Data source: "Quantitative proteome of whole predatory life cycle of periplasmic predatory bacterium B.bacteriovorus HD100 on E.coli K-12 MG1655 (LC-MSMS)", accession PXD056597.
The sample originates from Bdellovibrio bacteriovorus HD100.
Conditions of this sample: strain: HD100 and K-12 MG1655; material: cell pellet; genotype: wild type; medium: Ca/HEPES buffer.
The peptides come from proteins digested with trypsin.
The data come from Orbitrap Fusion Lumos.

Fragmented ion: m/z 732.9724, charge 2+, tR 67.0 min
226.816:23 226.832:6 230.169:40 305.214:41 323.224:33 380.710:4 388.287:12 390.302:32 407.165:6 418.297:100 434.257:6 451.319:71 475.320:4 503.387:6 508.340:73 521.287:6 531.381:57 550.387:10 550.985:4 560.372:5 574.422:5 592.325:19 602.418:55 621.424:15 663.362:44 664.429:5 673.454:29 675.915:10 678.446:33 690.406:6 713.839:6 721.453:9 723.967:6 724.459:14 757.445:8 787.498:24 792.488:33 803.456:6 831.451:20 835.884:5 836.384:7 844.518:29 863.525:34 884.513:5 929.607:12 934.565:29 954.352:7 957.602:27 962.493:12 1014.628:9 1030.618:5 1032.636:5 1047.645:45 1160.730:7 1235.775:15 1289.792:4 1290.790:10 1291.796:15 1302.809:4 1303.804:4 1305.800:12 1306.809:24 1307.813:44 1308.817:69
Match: [+304.2071]-ILAANGIGK[+304.2071] 0.99
Molecular formula: C54[13C]14H119N13[15N]4O17
Explained intensity: 59%
Bonds covered: 8 of 8
Measured neutral mass: 1463.930 Da
Peak identities:
m/z 418.297: b1
m/z 508.340: y2
m/z 451.319: y1
m/z 531.381: b2
m/z 602.418: b3
m/z 1047.645: y8
m/z 305.214: cleaved tag
m/z 863.525: y6
m/z 792.488: y5
m/z 678.446: y4
m/z 390.302: a1
m/z 934.565: y7
m/z 673.454: b4
m/z 844.518: b6
m/z 957.602: b7
m/z 787.498: b5
m/z 621.424: y3
m/z 724.459: p-NH3 2+
m/z 929.607: a7
m/z 1014.628: b8
m/z 723.967: p-H2O 2+
m/z 503.387: a2
m/z 574.422: a3
m/z 1030.618: y8-NH3
Likely interfering peptide: [+304.2071]-ESAAPAMPGHDGMGGMGGMM [z=3] - b2 521.287, b3 592.325, b4 663.362, b6 831.451, b7 962.493